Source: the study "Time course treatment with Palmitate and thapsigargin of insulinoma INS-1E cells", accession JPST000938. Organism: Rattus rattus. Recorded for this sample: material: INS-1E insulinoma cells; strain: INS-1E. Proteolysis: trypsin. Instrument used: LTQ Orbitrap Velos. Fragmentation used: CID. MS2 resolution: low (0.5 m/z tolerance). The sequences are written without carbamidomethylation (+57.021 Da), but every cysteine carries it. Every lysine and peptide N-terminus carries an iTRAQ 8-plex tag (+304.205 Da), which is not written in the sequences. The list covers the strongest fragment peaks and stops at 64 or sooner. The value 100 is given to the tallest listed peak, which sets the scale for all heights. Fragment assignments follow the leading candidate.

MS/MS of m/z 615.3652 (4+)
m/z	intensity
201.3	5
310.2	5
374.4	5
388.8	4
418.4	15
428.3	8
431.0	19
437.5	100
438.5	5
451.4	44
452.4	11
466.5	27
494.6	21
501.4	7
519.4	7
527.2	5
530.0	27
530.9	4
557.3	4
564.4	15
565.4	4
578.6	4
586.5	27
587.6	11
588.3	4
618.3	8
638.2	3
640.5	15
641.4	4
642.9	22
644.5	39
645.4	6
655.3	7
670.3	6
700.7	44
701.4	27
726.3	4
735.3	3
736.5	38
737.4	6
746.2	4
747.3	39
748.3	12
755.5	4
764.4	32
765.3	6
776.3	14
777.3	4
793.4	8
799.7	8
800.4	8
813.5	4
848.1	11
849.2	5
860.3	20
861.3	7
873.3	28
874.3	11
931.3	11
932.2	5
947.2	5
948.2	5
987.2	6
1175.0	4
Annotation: [(451.4, "y1"), (564.4, "y2"), (776.3, "y4"), (388.8, "y4++"), (873.3, "y5"), (437.5, "y5++"), (494.6, "y6++"), (586.5, "y8++"), (642.9, "y9++"), (764.4, "y11++"), (618.3, "b3"), (747.3, "b4"), (860.3, "b5"), (931.3, "b6"), (644.5, "b9++"), (701.4, "b10++"), (736.5, "b11++"), (793.4, "b12++"), (452.4, "y1 iso1"), (565.4, "y2 iso1"), (748.3, "b4 iso1"), (777.3, "y4 iso1"), (861.3, "b5 iso1"), (874.3, "y5 iso1"), (932.2, "b6 iso1")]
Best candidate: LTVELAQDLLANPPDLK
Probability correct: 0.99
Calculated mass: 2457.4304 Da
Intensity explained: 62%
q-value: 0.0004
Protein match: Zinc finger, SWIM-type containing 8 (Zswim8, A0A8I6B124)
Stretches of unproven order: L1-V3, Q7-D8, P14-D15